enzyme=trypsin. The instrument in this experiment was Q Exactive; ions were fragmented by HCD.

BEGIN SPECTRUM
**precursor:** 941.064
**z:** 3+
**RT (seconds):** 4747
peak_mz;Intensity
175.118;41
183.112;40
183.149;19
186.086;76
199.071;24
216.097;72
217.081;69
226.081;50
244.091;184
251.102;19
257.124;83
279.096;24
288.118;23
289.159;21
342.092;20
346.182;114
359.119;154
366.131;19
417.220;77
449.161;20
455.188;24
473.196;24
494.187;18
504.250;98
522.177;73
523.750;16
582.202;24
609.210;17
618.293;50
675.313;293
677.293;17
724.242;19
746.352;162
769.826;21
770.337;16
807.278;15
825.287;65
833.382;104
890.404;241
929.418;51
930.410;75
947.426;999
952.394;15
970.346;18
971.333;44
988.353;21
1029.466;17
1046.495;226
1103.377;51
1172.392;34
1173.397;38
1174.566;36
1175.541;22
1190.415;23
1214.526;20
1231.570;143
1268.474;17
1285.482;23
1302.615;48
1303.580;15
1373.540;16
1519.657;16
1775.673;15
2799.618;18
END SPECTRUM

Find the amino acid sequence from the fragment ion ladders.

Since the precursor at m/z 941.064 has charge 3+, its neutral mass is 2820.170 Da.

Series: y; read from: C-terminus; start: water plus a proton (19.018):
y1 175.118: +156.100 = R
y 289.159: +114.041 = a gap consistent with N, or G + G
y 346.182: +57.023 = G
y 417.220: +71.038 = A
y 504.250: +87.030 = S
y 618.293: +114.043 = N
y 675.313: +57.020 = G
y 746.352: +71.039 = A
y 833.382: +87.030 = S
y 890.404: +57.022 = G
y 947.426: +57.022 = G
y 1046.495: +99.069 = V
y 1231.570: +185.075 = a gap, perhaps A + N, or G + Q
y 1302.615: +71.045 = A
Delta mass, final y ion to intact peptide (MH+): 1518.56 = a gap, not read here

Start at 1.007 (a proton) and follow the b series from the N-terminus:
b2 244.091: +243.084 = a gap, perhaps D + Q, or E + N, or G + W
b3 359.119: +115.028 = D
b4 522.177: +163.058 = Y
b5 609.210: +87.033 = S
b6 724.242: +115.032 = D
b7 825.287: +101.045 = T
b8 988.353: +163.066 = Y
b9 1103.377: +115.024 = D
b10 1190.415: +87.038 = S
b 1775.673: +585.258 = a gap, not read here

From b 1190.415, y 1302.615 and the neutral mass: 329.15 = a gap, not read here

These steps get as far as <243.084>DYSDTYDS<329.15>A<185.075>VGGSAGNSAG<114.041>R, leaving the gaps open.

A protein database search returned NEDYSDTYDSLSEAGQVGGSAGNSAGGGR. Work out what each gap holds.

Gap 243.084 -> NE (243.086)
Gap 329.15 -> LSE (329.159)
Gap 185.075 -> GQ (185.080)
Gap 114.041 -> GG (114.043)
Whole peptide: calculated 2820.171 Da, measured 2820.170.

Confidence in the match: 99%
Assignments:
mz,ion
175.118,y1
289.159,y3
346.182,y4
417.220,y5
504.250,y6
618.293,y7
675.313,y8
746.352,y9
833.382,y10
890.404,y11
947.426,y12
1046.495,y13
523.750,y13^2
1231.570,y15
1302.615,y16
244.091,b2
359.119,b3
522.177,b4
609.210,b5
724.242,b6
825.287,b7
988.353,b8
1103.377,b9
1190.415,b10
1775.673,b16
929.418,y12-H2O
930.410,y12-NH3
1029.466,y13-NH3
226.081,b2-H2O
342.092,b3-NH3
807.278,b7-H2O
970.346,b8-H2O
971.333,b8-NH3
1172.392,b10-H2O
1285.482,b11-H2O
216.097,a2
494.187,a4
186.086,int. GQ
199.071,int. DT-H2O
217.081,int. DT
251.102,int. YS
257.124,int. AGQ
279.096,int. DY
288.118,int. SEA
366.131,int. DYS
1173.397,b10-H2O iso1